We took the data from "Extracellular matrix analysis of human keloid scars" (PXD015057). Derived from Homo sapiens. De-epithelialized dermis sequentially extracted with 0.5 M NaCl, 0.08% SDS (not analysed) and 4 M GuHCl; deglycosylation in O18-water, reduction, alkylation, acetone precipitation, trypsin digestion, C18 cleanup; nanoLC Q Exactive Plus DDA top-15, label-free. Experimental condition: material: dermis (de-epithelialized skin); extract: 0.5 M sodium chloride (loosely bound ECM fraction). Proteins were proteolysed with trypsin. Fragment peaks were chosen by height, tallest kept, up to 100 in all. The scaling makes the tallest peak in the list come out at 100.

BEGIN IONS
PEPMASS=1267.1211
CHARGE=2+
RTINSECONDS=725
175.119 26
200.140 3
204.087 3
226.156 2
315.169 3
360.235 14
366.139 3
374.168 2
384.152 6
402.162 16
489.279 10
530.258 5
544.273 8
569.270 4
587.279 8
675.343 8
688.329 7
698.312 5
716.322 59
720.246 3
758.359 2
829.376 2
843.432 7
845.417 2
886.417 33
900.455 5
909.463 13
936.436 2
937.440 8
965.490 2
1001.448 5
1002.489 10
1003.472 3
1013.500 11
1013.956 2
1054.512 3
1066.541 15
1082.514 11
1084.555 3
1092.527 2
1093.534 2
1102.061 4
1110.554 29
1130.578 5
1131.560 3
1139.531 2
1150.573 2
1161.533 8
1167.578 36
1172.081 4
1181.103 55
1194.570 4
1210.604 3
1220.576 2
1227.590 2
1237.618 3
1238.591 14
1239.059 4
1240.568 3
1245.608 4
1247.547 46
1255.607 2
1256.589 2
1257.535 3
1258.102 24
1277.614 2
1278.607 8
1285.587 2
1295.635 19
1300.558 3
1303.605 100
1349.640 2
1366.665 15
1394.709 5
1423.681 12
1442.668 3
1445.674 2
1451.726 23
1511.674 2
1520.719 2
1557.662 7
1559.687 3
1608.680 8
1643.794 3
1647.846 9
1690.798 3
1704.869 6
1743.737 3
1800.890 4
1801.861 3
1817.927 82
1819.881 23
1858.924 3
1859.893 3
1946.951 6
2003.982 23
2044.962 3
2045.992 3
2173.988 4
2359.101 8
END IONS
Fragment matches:
175.12 y1
200.14 int AK
315.17 int KGE
360.24 y3
374.17 a5
384.15 b5-H2O
402.16 b5
489.28 y4
530.26 b6
569.27 b7-H2O
587.28 b7
675.34 y6
688.33 a8
698.31 b8-H2O
716.32 b8
829.38 b9
843.43 y8
900.46 y9
909.46 y19^2
1002.49 y21^2
1013.50 y10
1054.51 a12
1066.54 y22^2
1082.51 b12
1093.53 y11-NH3
1102.06 y23^2
1110.55 y11
1130.58 y24^2
1139.53 b13
1167.58 y12
1172.08 y25-H2O^2
1181.10 y25^2
1258.10 prec-H2O^2
1277.61 y13-H2O
1278.61 y13-NH3
1295.64 y13
1349.64 b15-NH3
1366.67 b15
1394.71 y14
1423.68 b16
1451.73 y15
1647.85 y17
1690.80 b19
1704.87 y18
1800.89 y19-NH3
1817.93 y19
1946.95 y20
2003.98 y21
2044.96 b23
2173.99 b24
2359.10 b26
ID: GDTGAKGEP[+15.9949]GPVGVQGPP[+15.9949]GPAGEEGKR (prob. 0.75)